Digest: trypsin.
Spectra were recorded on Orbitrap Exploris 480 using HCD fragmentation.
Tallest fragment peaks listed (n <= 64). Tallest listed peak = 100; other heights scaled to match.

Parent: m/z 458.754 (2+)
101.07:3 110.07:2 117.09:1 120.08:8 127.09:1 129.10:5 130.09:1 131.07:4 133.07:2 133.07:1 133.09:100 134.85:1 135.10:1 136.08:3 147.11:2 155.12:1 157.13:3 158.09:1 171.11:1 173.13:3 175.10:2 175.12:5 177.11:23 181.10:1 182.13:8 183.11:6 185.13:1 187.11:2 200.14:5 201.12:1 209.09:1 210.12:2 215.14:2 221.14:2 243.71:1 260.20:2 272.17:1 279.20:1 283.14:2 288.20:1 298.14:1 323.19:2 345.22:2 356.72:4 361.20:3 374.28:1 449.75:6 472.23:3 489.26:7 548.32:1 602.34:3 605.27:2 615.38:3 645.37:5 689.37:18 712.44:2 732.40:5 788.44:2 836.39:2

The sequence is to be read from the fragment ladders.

From precursor m/z 458.754 and charge 2+, the neutral mass comes to 915.493 Da.

Reading the y ions from the C-terminus, with water plus a proton (19.018) as the start:
y1 175.12: +156.10 = R
y2 361.20: +186.08 = W
y3 489.26: +128.06 = Q
y4 602.34: +113.08 = L/I
y5 689.37: +87.03 = S
y6 788.44: +99.07 = V
MH+ - last y ion: 128.06 = Q

Match: QVSLQWR, calculated mass 915.493 Da. The steps do not tell L from I, so the letters chosen there are not shown by the ladders.

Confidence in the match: secure, 99%
Matched peaks: a1 at 101.07 | y1-NH3 at 158.09 | y1 at 175.12 | a2 at 200.14 | b2-H2O at 210.12 | b3-NH3 at 298.14 | y2 at 361.20 | p-H2O(2+) at 449.75 | y3-NH3 at 472.23 | y3 at 489.26 | y4 at 602.34 | y5 at 689.37 | y6 at 788.44